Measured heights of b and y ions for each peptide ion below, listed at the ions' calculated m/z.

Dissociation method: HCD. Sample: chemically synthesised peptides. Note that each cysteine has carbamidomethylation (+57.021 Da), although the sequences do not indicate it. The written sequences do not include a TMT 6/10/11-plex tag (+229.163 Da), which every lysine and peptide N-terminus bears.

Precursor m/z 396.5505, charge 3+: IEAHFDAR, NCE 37
175.119 23 y1
246.156 100 y2
323.159 6 y5++
340.700 3 b4++
343.254 27 b1
361.183 14 y3
471.748 2 b6++
472.297 85 b2
508.251 22 y4
543.334 39 b3
645.310 3 y5
680.393 2 b4
716.347 2 y6
845.390 2 y7

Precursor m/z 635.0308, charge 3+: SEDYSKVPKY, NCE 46
182.081 1 y1
317.202 19 b1
446.245 21 b2
539.339 15 y2
561.272 100 b3
584.816 19 b6++
590.379 4 y6++
634.350 4 b7++
636.392 80 y3
671.910 2 y7++
724.335 21 b4
735.460 9 y4
811.367 22 b5
1168.625 2 b6

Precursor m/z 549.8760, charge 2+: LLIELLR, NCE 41
175.119 81 y1
288.203 5 y2
343.254 33 b1
401.287 25 y3
456.338 45 b2
530.330 7 y4
569.422 41 b3
643.414 12 y5
698.465 100 b4
756.498 26 y6
811.549 31 b5

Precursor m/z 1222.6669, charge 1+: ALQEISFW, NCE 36
205.097 2 y1
301.207 52 b1
414.291 41 b2
542.350 56 b3
671.393 100 b4
784.477 28 b5
871.509 21 b6
1018.577 3 b7

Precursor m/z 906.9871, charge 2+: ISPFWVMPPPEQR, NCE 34
175.119 21 y1
303.178 46 y2
343.254 64 b1
430.286 61 b2
432.220 3 y3
527.339 3 b3
529.273 9 y4
626.326 21 y5
674.407 33 b4
723.378 100 y6
854.419 37 y7
860.487 53 b5
953.487 28 y8
959.555 46 b6
1090.596 37 b7
1139.567 21 y9
1187.648 1 b8
1286.635 11 y10
1383.688 57 y11
1470.720 49 y12
1510.797 1 b11
1638.855 5 b12

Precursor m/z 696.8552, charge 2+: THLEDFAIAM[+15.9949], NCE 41
166.053 28 y1
237.090 21 y2
331.218 7 b1
413.219 100 b5++
468.277 36 b2
486.753 8 b6++
522.272 3 b7++
581.361 10 b3
710.403 6 b4
825.430 30 b5
972.499 10 b6
1043.536 6 b7

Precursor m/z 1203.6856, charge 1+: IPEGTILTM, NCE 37
251.106 3 y2
343.254 100 b1
440.307 5 b2
569.350 16 b3
626.371 14 b4
727.419 42 b5
840.503 19 b6
861.439 5 y8
953.587 11 b7
1054.635 2 b8

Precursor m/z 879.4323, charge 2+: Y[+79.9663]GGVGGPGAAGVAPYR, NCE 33
175.119 52 y1
435.235 100 y3
473.200 54 b1
506.272 59 y4
530.221 16 b2
587.243 28 b3
605.341 11 y5
662.362 39 y6
686.311 62 b4
733.399 30 y7
743.333 47 b5
800.354 71 b6
804.436 12 y8
861.458 12 y9
954.428 14 b8
958.510 48 y10
1015.532 37 y11
1025.465 26 b9
1072.553 70 y12
1096.503 27 b10
1153.524 18 b11
1171.622 14 y13
1228.643 15 y14
1252.593 42 b12
1285.665 36 y15
1323.630 53 b13
1583.746 10 b15

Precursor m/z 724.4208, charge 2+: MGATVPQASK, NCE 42
361.211 32 b1
376.276 32 y1
380.232 3 y5++
418.232 32 b2
463.308 33 y2
489.269 58 b3
534.345 30 y3
544.319 2 y9++
590.317 100 b4
662.403 17 y4
689.385 35 b5
759.456 88 y5
858.525 6 y6
914.497 3 b7
959.572 2 y7
985.534 1 b8
1087.631 2 y9

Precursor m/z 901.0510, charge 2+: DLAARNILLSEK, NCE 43
345.197 73 b1
376.276 100 y1
435.753 3 b6++
458.281 44 b2
505.318 17 y2
529.318 53 b3
548.837 4 b8++
592.350 37 y3
600.355 33 b4
601.377 9 y8++
636.896 3 y9++
705.434 21 y4
728.956 34 y11++
756.457 17 b5
818.518 13 y5
870.500 9 b6
931.603 6 y6
1045.646 6 y7
1096.668 5 b8
1425.826 7 b11